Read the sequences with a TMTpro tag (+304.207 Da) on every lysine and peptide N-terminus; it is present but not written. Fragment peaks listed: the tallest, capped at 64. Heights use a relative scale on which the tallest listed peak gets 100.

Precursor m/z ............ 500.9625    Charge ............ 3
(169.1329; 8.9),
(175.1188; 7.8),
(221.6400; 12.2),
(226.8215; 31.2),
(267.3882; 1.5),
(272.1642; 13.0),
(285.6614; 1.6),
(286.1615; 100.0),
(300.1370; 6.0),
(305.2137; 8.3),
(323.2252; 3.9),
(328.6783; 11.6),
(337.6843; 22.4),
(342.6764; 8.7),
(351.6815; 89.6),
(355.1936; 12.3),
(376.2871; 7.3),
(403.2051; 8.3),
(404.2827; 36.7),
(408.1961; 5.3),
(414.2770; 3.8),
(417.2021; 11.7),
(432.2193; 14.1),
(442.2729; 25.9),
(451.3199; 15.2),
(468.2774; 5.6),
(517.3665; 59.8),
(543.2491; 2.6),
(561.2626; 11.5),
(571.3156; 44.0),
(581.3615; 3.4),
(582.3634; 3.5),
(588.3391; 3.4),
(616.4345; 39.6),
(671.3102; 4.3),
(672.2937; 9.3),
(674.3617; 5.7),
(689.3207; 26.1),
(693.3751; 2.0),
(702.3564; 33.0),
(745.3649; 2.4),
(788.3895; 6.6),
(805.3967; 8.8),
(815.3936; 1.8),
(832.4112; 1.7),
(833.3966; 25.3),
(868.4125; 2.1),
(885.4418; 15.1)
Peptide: VIVPVQEGAER
Probability correct: 99%
PTMs: only the fixed ones
Molecular formula: C60[13C]7H114N16[15N]2O20
Theoretical neutral mass: 1499.8632 Da
Error: +1.6 ppm
Share of listed intensity explained: 32%
Cleavages seen: 8 of 10
Neutral mass: 1499.866 Da
Identified fragments: [(175.12, "y1+"), (305.21, "whole tag"), (376.29, "a1+"), (404.28, "b1+"), (432.22, "y4+"), (517.37, "b2+"), (543.25, "y5-H2O+"), (561.26, "y5+"), (616.43, "b3+"), (671.31, "y6-H2O+"), (672.29, "y6-NH3+"), (689.32, "y6+"), (788.39, "y7+"), (868.41, "y8-NH3+"), (885.44, "y8+")]

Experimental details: The biological source of the sample is Bdellovibrio bacteriovorus HD100. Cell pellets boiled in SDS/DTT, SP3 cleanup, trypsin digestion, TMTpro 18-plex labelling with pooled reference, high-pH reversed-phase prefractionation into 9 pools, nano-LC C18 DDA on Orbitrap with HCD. Conditions of this sample: strain: HD100 and K-12 MG1655; material: cell pellet; genotype: wild type; medium: Ca/HEPES buffer. The peptides result from digestion with trypsin. Instrument used: Orbitrap Fusion Lumos.